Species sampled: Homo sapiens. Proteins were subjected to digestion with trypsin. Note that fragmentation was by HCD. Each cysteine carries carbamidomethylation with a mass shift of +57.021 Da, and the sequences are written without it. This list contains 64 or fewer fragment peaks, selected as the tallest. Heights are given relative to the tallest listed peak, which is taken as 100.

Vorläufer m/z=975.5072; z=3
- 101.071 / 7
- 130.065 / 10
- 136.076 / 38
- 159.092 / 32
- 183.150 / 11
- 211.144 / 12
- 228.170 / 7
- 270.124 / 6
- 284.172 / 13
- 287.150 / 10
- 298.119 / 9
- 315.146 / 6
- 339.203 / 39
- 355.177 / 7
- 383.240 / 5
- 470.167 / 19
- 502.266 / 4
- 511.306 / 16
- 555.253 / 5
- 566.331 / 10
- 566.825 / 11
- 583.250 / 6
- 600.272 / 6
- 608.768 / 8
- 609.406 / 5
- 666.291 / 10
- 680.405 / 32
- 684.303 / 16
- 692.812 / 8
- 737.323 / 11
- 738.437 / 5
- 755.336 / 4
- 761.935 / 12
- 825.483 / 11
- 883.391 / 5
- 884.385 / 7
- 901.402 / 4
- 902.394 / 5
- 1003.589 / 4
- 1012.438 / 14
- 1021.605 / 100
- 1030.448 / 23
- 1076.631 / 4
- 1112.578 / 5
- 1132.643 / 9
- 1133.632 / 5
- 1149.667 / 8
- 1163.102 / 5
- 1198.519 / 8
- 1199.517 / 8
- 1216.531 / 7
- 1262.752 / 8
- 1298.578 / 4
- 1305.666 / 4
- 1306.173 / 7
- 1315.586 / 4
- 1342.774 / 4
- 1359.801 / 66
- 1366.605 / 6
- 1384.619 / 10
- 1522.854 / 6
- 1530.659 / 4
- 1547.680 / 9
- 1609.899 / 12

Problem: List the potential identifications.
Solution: QWGDLTAEEWVSYPLQPVTDLLVHK
Certainty: near certain, 99%

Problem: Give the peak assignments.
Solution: {"a1": 101.071, "imm(Y)": 136.076, "imm(W)": 159.092, "PL-CO internal": 183.150, "PL internal": 211.144, "y2": 284.172, "a2": 287.150, "b2-NH3": 298.119, "b2": 315.146, "PLQ internal": 339.203, "y3": 383.240, "b4-NH3": 470.167, "YPLQ internal": 502.266, "y9(2+)": 511.306, "y10-H2O(2+)": 566.331, "y10-NH3(2+)": 566.825, "b5-NH3": 583.250, "b5": 600.272, "y5": 609.406, "y12(2+)": 680.405, "b6-NH3": 684.303, "b7-NH3": 755.336, "y13(2+)": 761.935, "y7": 825.483, "b8-H2O": 883.391, "b8-NH3": 884.385, "b8": 901.402, "y9-H2O": 1003.589, "b9-H2O": 1012.438, "y9": 1021.605, "b9": 1030.448, "y19(2+)": 1112.578, "y10-NH3": 1132.643, "y10": 1149.667, "y20(2+)": 1163.102, "b10-H2O": 1198.519, "b10-NH3": 1199.517, "b10": 1216.531, "y11": 1262.752, "b11-NH3": 1298.578, "y23(2+)": 1305.666, "y23(2+) 13C": 1306.173, "b11": 1315.586, "y12-NH3": 1342.774, "y12": 1359.801, "b12-H2O": 1384.619, "y13": 1522.854, "b13-H2O": 1547.680, "y14": 1609.899}